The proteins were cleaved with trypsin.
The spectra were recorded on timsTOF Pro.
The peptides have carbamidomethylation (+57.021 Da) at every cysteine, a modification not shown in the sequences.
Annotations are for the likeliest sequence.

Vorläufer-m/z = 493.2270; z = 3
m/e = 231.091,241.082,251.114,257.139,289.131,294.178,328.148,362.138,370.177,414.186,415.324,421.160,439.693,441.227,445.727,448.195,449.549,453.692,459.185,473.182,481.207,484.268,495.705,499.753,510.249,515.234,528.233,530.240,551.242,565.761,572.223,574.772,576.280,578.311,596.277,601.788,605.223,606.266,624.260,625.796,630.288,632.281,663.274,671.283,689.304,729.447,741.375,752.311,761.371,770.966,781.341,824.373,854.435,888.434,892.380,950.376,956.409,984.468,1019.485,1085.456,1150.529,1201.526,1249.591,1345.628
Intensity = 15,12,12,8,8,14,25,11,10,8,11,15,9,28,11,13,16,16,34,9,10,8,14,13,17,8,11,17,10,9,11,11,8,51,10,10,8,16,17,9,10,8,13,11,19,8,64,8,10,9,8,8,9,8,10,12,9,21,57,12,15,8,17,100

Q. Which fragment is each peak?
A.
- 294.178: y2
- 362.138: internal TEM
- 449.549: y10(3+)
- 459.185: b4
- 510.249: y7(2+)
- 565.761: y8-H2O(2+)
- 572.223: b5-H2O
- 574.772: y8(2+)
- 578.311: y4
- 606.266: internal PTEMF
- 741.375: y5
- 888.434: y6
- 1019.485: y7
- 1249.591: y9

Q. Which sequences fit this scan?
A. MPTEMFYHFFK
Confidence in the match: confident